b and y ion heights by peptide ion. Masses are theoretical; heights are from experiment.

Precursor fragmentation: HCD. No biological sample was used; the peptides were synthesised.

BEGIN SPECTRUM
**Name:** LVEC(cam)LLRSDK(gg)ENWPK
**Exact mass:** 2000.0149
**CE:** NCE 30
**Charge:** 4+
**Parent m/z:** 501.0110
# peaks
'147.113' '34' [y1], '213.160' '47' [b2], '244.166' '69' [y2], '342.202' '3' [b3], '430.245' '16' [y3], '458.238' '10' [y6++], '486.271' '3' [b8++], '502.233' '5' [b4], '544.288' '24' [y4], '553.947' '14' [y12+++],
'559.267' '22' [y8++], '596.961' '9' [y13+++], '629.984' '17' [y14+++], '637.318' '60' [y9++], '673.330' '25' [y5], '693.860' '81' [y10++], '750.402' '100' [y11++], '830.417' '86' [y12++], '894.939' '37' [y13++], '915.468' '6' [y6],
'1030.495' '5' [y7], '1117.527' '7' [y8]
END SPECTRUM

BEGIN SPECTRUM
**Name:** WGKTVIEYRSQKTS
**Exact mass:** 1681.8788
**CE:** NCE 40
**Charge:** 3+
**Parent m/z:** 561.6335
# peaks
'244.108' '6' [b2], '353.696' '15' [y6++], '372.203' '11' [b3], '435.227' '19' [y7++], '473.251' '6' [b4], '499.749' '15' [y8++], '556.291' '30' [y9++], '572.319' '11' [b5], '605.825' '6' [y10++], '656.349' '6' [y11++],
'706.384' '100' [y6], '748.907' '6' [y13++], '814.446' '6' [b7], '869.448' '81' [y7], '998.490' '98' [y8], '1111.574' '62' [y9], '1210.643' '17' [y10], '1311.690' '11' [y11]
END SPECTRUM

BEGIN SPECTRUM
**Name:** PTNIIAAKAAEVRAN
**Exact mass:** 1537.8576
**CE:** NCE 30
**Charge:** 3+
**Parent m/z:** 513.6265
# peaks
'133.061' '28' [y1], '199.108' '37' [b2], '204.098' '2' [y2], '313.151' '33' [b3], '330.177' '4' [y6++], '360.199' '7' [y3], '426.235' '40' [b4], '429.743' '18' [y8++], '440.766' '11' [b9++], '459.267' '31' [y4],
'465.262' '13' [y9++], '476.285' '5' [b10++], '500.780' '29' [y10++], '539.319' '14' [b5], '557.322' '57' [y11++], '588.310' '27' [y5], '610.356' '16' [b6], '613.864' '23' [y12++], '659.347' '66' [y6], '670.886' '97' [y13++],
'681.393' '15' [b7], '703.909' '3' [b14++], '721.410' '100' [y14++], '730.384' '87' [y7], '858.479' '15' [y8], '929.516' '15' [y9], '1000.553' '16' [y10], '1113.637' '6' [y11]
END SPECTRUM

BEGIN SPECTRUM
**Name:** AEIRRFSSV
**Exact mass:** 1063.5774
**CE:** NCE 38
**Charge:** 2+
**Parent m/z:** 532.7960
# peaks
'118.086' '20' [y1], '201.087' '37' [b2], '205.118' '30' [y2], '313.690' '20' [b5++], '387.224' '3' [b6++], '430.741' '10' [b7++], '432.756' '100' [y7++], '470.272' '7' [b4], '474.257' '23' [b8++], '595.320' '13' [y5]
END SPECTRUM